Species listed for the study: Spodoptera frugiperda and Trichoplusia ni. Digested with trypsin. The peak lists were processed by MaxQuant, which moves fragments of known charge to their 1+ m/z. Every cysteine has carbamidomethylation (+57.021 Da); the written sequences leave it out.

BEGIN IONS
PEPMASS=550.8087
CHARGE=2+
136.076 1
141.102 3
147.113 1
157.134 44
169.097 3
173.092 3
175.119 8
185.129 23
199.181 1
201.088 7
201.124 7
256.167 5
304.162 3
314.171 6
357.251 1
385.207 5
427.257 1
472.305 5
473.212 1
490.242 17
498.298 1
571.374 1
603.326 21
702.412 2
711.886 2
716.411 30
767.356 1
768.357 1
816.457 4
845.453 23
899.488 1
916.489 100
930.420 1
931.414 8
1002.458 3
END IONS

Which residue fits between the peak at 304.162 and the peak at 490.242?
A difference of 186.080 is observed; it matches tryptophan (W), residue mass 186.079.

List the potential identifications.
* AIAELIWER, 0.99

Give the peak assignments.
157.134 -> a2 | 173.092 -> int. AE-CO | 175.119 -> y1 | 185.129 -> b2 | 201.088 -> int. AE | 256.167 -> b3 | 304.162 -> y2 | 314.171 -> int. IAE | 385.207 -> b4 | 427.257 -> int. IAEL | 473.212 -> y3-NH3 | 490.242 -> y3 | 498.298 -> b5 | 603.326 -> y4 | 716.411 -> y5 | 845.453 -> y6 | 916.489 -> y7